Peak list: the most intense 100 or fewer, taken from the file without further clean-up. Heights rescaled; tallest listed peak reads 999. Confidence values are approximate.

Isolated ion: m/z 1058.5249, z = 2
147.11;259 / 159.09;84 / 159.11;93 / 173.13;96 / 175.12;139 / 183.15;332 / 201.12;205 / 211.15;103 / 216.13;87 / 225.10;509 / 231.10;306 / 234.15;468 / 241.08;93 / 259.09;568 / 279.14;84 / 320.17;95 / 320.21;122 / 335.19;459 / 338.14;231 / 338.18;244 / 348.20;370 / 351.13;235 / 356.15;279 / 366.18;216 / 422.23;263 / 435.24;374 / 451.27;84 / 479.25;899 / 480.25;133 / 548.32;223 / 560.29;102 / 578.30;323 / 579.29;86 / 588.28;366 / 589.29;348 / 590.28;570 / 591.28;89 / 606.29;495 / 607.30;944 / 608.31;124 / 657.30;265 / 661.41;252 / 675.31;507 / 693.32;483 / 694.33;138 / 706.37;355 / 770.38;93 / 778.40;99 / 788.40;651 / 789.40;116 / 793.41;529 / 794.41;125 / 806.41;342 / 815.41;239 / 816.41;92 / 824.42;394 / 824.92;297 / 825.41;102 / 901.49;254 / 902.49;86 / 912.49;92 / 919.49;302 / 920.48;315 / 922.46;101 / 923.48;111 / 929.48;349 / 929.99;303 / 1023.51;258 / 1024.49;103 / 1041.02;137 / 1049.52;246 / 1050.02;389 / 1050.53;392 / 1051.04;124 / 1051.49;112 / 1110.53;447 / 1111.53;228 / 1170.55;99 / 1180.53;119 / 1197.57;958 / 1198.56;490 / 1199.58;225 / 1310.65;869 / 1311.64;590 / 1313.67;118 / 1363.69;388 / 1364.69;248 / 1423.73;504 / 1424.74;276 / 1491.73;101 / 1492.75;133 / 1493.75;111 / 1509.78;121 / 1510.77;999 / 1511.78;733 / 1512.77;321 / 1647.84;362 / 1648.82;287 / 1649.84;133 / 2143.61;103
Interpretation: EEPLHSIISSTESVQGSTSK (prob. 0.99)
PTMs: none
Calculated mass: 2115.0332 Da
Error: +1.0 ppm
Matched intensity: 83%
Cleavages seen: 18 of 19
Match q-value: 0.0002
Taxon: Homo sapiens
Residues whose order the peaks leave open: none
Peak annotations: 147.11 is y1 | 234.15 is y2 | 335.19 is y3 | 422.23 is y4 | 479.25 is y5 | 607.30 is y6 | 706.37 is y7 | 793.41 is y8 | 922.46 is y9 | 1023.51 is y10 | 1110.53 is y11 | 1197.57 is y12 | 1310.65 is y13 | 1423.73 is y14 | 1510.77 is y15 | 1647.84 is y16 | 824.42 is y16^2 | 929.48 is y18^2 | 259.09 is b2 | 356.15 is b3 | 606.29 is b5 | 693.32 is b6 | 806.41 is b7 | 919.49 is b8 | 1509.78 is b14 | 216.13 is y2-H2O | 589.29 is y6-H2O | 590.28 is y6-NH3 | 1180.53 is y12-NH3 | 1492.75 is y15-H2O | 815.41 is y16-H2O^2 | 920.48 is y18-H2O^2 | 241.08 is b2-H2O | 338.14 is b3-H2O | 588.28 is b5-H2O | 675.31 is b6-H2O | 788.40 is b7-H2O | 901.49 is b8-H2O | 1491.73 is b14-H2O | 231.10 is a2 | 578.30 is a5 | 1049.52 is precursor-H2O^2 | 1050.02 is precursor-NH3^2 | 173.13 is int. SI-CO | 183.15 is int. PL-CO | 201.12 is int. SI | 211.15 is int. PL | 225.10 is int. HS | 320.17 is int. LHS-H2O | 338.18 is int. LHS | 348.20 is int. PLH | 435.24 is int. PLHS | 451.27 is int. LHSI | 548.32 is int. PLHSI | 661.41 is int. PLHSII | 480.25 is y5+i | 591.28 is y6-NH3+i | 608.31 is y6+i | 694.33 is b6+i | 789.40 is b7-H2O+i | 794.41 is y8+i | 824.92 is y16^2+i | 825.41 is y16^2+2i | 902.49 is b8-H2O+i | 929.99 is y18^2+i | 1050.53 is precursor-NH3^2+i | 1051.04 is precursor-NH3^2+2i | 1111.53 is y11+i | 1424.74 is y14+i | 1493.75 is y15-H2O+i | 1511.78 is y15+i | 1512.77 is y15+2i

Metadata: The biological source of the sample is Homo sapiens. The sample was digested using trypsin. Which instrument and fragmentation? Q Exactive and HCD.